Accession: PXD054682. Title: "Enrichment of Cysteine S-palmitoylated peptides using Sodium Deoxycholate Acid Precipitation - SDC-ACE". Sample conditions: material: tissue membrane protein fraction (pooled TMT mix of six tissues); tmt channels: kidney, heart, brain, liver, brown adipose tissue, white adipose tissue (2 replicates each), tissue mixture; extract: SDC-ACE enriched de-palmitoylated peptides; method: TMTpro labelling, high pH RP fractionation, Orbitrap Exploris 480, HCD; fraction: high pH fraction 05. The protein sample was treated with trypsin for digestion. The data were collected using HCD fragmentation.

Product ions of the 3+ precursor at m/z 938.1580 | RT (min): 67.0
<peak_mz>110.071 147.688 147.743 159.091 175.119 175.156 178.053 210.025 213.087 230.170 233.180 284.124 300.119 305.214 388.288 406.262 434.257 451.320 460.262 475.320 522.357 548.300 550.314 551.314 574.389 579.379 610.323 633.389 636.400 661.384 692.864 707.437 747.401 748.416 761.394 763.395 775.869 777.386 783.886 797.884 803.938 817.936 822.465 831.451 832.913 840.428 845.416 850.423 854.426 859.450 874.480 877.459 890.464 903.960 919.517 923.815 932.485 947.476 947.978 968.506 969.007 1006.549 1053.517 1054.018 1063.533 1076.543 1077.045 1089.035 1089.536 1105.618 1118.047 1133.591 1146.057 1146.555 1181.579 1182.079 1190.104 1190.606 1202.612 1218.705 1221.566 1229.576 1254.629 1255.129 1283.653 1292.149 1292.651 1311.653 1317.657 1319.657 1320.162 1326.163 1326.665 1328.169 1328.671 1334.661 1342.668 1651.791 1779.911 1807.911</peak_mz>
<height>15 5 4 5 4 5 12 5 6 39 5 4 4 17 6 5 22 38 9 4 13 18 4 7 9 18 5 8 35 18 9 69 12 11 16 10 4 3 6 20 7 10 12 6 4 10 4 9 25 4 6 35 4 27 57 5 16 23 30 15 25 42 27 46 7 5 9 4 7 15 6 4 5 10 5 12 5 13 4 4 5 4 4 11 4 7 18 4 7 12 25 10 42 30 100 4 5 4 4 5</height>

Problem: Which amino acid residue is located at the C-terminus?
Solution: Lysine (K)

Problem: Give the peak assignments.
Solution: y1 (451.320), y2 (522.357), y3 (579.379), y4 (636.400), y5 (707.437), y6 (822.465), y7 (919.517), y7^2 (460.262), y8 (1006.549), y9 (1105.618), y10 (1218.705), y15^2 (968.506), y17^2 (1076.543), y19^2 (1190.104), b1 (434.257), b2 (548.300), b3 (661.384), b4 (748.416), b5 (877.459), b6 (1063.533), b7^2 (610.323), b10^2 (797.884), b11^2 (854.426), b12^2 (903.960), b13^2 (947.476), b15^2 (1053.517), b16^2 (1089.035), b18^2 (1146.057), b19^2 (1181.579), b5-18 (859.450), b7-17 (1202.612), b11-18^2 (845.416), a1 (406.262), a3 (633.389), p-17^3 (932.485), internal PD (213.087), internal PDA (284.124), internal SPD (300.119), imm. W (159.091), cleaved tag (305.214), b13^2 M+1 (947.978), y15^2 M+1 (969.007), b15^2 M+1 (1054.018), y17^2 M+1 (1077.045), b16^2 M+1 (1089.536), b18^2 M+1 (1146.555), b19^2 M+1 (1182.079), y19^2 M+1 (1190.606)

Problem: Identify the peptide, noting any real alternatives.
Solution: (tmtpro)-ENISEWRNC(cam)TIVSPDAGGAK(tmtpro), probability 0.99

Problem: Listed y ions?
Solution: y1, y2, y3, y4, y5, y6, y7, y8, y9, y10, y15, y17 and y19.

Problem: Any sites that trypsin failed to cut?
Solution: 1, C-terminal to R7.